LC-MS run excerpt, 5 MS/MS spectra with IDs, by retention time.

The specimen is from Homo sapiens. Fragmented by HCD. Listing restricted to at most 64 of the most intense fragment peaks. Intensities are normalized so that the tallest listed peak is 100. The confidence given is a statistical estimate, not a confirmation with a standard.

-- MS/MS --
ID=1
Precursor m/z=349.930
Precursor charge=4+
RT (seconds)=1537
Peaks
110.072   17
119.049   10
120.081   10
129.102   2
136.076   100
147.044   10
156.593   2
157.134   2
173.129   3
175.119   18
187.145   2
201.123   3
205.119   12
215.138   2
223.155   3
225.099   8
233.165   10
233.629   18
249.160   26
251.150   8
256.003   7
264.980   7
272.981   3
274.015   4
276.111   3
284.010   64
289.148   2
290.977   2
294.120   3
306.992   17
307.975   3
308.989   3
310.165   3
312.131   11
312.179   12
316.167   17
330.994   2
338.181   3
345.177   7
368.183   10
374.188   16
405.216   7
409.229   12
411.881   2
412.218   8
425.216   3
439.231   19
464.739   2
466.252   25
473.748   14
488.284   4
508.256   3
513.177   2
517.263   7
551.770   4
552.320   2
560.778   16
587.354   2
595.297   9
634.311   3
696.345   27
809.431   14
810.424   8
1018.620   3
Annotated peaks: y1 +R = 175.119, y2 +H = 312.179, y2^2 = 156.593, y3 +P = 409.229, y3^2 = 205.119, y4 +G = 466.252, y4^2 = 233.629, y5 +E = 595.297, y6 +T = 696.345, y7 +L = 809.431, y7^2 = 405.216, y8^2 +H = 473.748, y8^3 = 316.167, y9^2 +S = 517.263, y9^3 = 345.177, y10^2 +S = 560.778, y10^3 = 374.188, y11^3 +L = 411.881, y5-18^2 = 289.148, y8-18^2 = 464.739, y9-18^2 = 508.256, y10-18^2 = 551.770, a2 = 249.160, int. LS-28 = 173.129, int. LT-28 = 187.145, int. LS = 201.123, int. LT = 215.138, int. HL-28 = 223.155, int. SH = 225.099, int. HL = 251.150, int. SSH-18 = 294.120, int. SSH = 312.131, int. SHL = 338.181, int. LSSH = 425.216, int. SHLT = 439.231, immonium H = 110.072, immonium Y = 136.076
Sequences that fit:
- YLSSHLTEGPHR (secure, 99%)
Share of listed intensity explained: 69% | Bond coverage: 11 of 11 | Protein: Tudor-interacting repair regulator protein (NUDT16L1, Q9BRJ7)

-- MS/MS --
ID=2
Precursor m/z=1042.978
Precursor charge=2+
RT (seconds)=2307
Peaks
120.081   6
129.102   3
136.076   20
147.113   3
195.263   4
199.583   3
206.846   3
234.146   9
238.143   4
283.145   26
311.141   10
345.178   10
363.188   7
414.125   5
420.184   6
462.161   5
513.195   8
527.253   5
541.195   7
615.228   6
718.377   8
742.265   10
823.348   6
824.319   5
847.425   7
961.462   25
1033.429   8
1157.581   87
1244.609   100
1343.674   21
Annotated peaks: y1 +K = 147.113, y2 +S = 234.146, y3 +E = 363.188, y6 +NQI = 718.377, y7 +E = 847.425, y8 +N = 961.462, y10 +PV = 1157.581, y11 +S = 1244.609, y12 +V = 1343.674, b2 +YF = 311.141, b4 +DD = 541.195, b6 +NS = 742.265, y1-18 = 129.102, y3-18 = 345.178, b7-17 = 824.319, a2 = 283.145, immonium F = 120.081, immonium Y = 136.076
Sequences that fit:
- YFDDNSVSPVNENQIESK (secure, 99%)
Share of listed intensity explained: 85% | Bond coverage: 11 of 17 | Protein: Ubiquitin carboxyl-terminal hydrolase 11 (USP11, P51784)

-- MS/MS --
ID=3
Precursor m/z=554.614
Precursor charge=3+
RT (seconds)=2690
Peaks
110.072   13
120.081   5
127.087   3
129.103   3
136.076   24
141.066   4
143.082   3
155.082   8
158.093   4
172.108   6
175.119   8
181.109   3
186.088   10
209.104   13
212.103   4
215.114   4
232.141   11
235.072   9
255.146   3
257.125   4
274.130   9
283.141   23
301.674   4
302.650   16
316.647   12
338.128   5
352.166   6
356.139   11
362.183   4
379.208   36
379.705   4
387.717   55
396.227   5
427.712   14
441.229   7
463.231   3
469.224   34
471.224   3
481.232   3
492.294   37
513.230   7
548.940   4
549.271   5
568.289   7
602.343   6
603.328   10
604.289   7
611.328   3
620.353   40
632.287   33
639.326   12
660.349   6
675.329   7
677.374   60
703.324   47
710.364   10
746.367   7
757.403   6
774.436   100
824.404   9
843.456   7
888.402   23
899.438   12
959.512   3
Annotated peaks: y1 +R = 175.119, y2 +G = 232.141, y3 +F = 379.208, y4 +L = 492.294, y5 +Q = 620.353, y6 +G = 677.374, y7^2 +P = 387.717, y9 +AN = 959.512, b2 +HA = 209.104, b3 +M(ox) = 356.139, b4 +L = 469.224, b5 +Y = 632.287, b5^2 = 316.647, b6 +A = 703.324, b6^2 = 352.166, b8 +AN = 888.402, y1-17 = 158.093, y2-17 = 215.114, y3-17 = 362.183, y5-17 = 603.328, y6-17 = 660.349, y7-17 = 757.403, b3-18 = 338.128, b5-64 = 568.289, b6-64 = 639.326, b7-64 = 710.364, b8-64 = 824.404, b10-17^2 = 513.230, a2 = 181.109, a4 = 441.229, a5 = 604.289, a6 = 675.329, prec-17^3 = 548.940, int. PG-28 = 127.087, int. AA = 143.082, int. PG = 155.082, int. AN = 186.088, int. NP = 212.103, int. AAN = 257.125, int. ANP = 283.141, int. PGQL = 396.227, immonium H = 110.072, immonium F = 120.081, immonium Y = 136.076, prec-17^3 13C = 549.271
Sequences that fit:
- HAM(ox)LYAANPGQLFGR (secure, 99%)
Share of listed intensity explained: 75% | Bond coverage: 12 of 14 | Protein: Tudor-interacting repair regulator protein (NUDT16L1, Q9BRJ7)

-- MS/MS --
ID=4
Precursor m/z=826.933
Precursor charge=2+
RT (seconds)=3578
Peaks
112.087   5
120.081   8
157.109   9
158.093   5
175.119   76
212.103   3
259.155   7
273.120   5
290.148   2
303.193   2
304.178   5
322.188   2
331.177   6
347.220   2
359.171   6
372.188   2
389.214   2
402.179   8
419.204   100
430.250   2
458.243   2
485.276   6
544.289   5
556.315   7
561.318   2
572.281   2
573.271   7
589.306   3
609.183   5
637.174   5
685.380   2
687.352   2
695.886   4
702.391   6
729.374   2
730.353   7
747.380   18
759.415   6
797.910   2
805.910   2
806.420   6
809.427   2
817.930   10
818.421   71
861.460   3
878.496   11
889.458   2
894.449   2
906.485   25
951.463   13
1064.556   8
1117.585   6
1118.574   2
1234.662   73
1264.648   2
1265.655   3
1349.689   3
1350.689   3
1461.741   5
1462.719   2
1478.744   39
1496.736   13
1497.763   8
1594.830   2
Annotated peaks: y1 +R = 175.119, y2 +D = 290.148, y3 +V = 389.214, y7 = 747.380, y8 +F = 894.449, y9 +G = 951.463, y10 +L = 1064.556, y12 +GL = 1234.662, y13 +D = 1349.689, b2 +RF = 304.178, b3 +D = 419.204, b5 +GL = 589.306, b6 +L = 702.391, b7 +G = 759.415, b8 +F = 906.485, b11 +PGG = 1117.585, b12 +F = 1264.648, b14 +VD = 1478.744, y1-18 = 157.109, y1-17 = 158.093, y2-17 = 273.120, y3-17 = 372.188, y7-18 = 729.374, y7-17 = 730.353, b3-17 = 402.179, b5-17 = 572.281, b8-17 = 889.458, a5 = 561.318, a8 = 878.496, prec-18^2 = 817.930, prec-17^2 = 818.421, int. PGG = 212.103, int. GFPG = 359.171, int. PGGFV = 458.243, int. PGGFVD = 573.271, immonium R-17 = 112.087, immonium F = 120.081, b12 13C = 1265.655, y13 13C = 1350.689
Sequences that fit:
- RFDGLLGFPGGFVDR (secure, 99%)
Share of listed intensity explained: 84% | Bond coverage: 10 of 14 | Protein: Tudor-interacting repair regulator protein (NUDT16L1, Q9BRJ7)

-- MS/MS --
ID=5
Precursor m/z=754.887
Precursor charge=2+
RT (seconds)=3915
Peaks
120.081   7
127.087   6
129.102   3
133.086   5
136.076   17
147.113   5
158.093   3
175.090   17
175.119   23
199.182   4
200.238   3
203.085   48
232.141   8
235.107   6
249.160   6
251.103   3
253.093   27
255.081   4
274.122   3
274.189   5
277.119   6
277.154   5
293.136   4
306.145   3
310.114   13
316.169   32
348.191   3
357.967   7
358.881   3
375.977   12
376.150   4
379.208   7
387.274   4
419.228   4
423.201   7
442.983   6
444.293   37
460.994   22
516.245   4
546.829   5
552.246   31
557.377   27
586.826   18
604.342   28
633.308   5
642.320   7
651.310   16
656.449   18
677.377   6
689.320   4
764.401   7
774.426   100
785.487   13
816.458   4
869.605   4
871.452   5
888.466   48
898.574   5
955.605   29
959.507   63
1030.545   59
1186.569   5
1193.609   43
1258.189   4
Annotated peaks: y1 +R = 175.119, y2 +G = 232.141, y3 +F = 379.208, y6 +GQL = 677.377, y7 +P = 774.426, y8 +N = 888.466, y9 +A = 959.507, y10 +A = 1030.545, y11 +Y = 1193.609, b2 +AM = 203.085, b3 +L = 316.169, y1-17 = 158.093, y8-17 = 871.452, a2 = 175.090, int. YA = 235.107, int. LY-28 = 249.160, int. LY = 277.154, int. YAA = 306.145, int. LYA = 348.191, int. LYAA = 419.228, immonium F = 120.081, immonium Y = 136.076
Sequences that fit:
- AMLYAANPGQLFGR (secure, 99%)
Share of listed intensity explained: 54% | Bond coverage: 10 of 13 | Protein: Tudor-interacting repair regulator protein (NUDT16L1, Q9BRJ7)